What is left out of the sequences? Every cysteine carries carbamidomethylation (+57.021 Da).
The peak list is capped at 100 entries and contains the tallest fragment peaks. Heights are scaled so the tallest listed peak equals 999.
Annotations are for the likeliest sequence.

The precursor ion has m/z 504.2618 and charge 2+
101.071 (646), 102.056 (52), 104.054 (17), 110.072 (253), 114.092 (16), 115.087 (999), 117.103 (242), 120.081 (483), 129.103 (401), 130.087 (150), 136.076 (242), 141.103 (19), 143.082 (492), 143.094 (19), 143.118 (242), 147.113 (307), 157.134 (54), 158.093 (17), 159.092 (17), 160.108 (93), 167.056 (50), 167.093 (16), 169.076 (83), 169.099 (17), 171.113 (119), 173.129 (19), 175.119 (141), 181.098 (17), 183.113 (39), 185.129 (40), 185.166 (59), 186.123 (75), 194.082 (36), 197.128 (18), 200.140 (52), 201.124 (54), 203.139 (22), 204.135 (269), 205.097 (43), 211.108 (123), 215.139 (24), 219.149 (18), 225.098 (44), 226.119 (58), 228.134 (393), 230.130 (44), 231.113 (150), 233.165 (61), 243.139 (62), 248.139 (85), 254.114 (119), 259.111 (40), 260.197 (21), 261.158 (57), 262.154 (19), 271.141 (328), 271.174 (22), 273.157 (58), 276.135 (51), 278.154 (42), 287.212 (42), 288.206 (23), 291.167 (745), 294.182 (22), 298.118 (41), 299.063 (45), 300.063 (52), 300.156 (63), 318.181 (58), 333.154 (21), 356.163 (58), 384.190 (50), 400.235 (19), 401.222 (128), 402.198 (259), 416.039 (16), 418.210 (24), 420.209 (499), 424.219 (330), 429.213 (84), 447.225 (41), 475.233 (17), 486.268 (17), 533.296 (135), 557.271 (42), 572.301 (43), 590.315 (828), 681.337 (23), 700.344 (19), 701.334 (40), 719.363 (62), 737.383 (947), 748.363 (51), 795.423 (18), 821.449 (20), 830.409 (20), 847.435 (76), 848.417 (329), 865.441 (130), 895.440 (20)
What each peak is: 147.113 y1 +K, 204.135 y2 +G, 291.167 y3 +S, 420.209 y4 +E, 533.296 y5 +I, 590.315 y6 +G, 737.383 y7 +F, 865.441 y8 +Q, 143.082 b1 +[Carbamyl]-V, 271.141 b2 +Q, 418.210 b3 +F, 475.233 b4 +G, 129.103 y1-H2O, 130.087 y1-NH3, 186.123 y2-H2O, 273.157 y3-H2O, 402.198 y4-H2O, 572.301 y6-H2O, 847.435 y8-H2O, 848.417 y8-NH3, 424.219 y8-H2O^2, 254.114 b2-NH3, 115.087 a1, 143.118 internal GI-CO, 171.113 internal GI, 205.097 internal FG, 248.139 internal QF-CO, 276.135 internal QF, 300.156 internal GIE, 318.181 internal FGI, 333.154 internal QFG, 447.225 internal FGIE, 101.071 imm(Q), 102.056 imm(E), 120.081 imm(F)
Candidates:
1) [Carbamyl]-VQFGIESGK [99%]
Mods: carbamylation on the N-terminus; Monoisotopic mass: 1006.5084 Da; Matched intensity: 72%; Backbone bonds with an ion: 8 of 8; Residues whose order the peaks leave open: none

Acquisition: Sample origin: Homo sapiens. The sample: material: liver tissue; method: LC-MS/MS, Q Exactive HF. Protein digestion was performed with trypsin. Fragmented by HCD.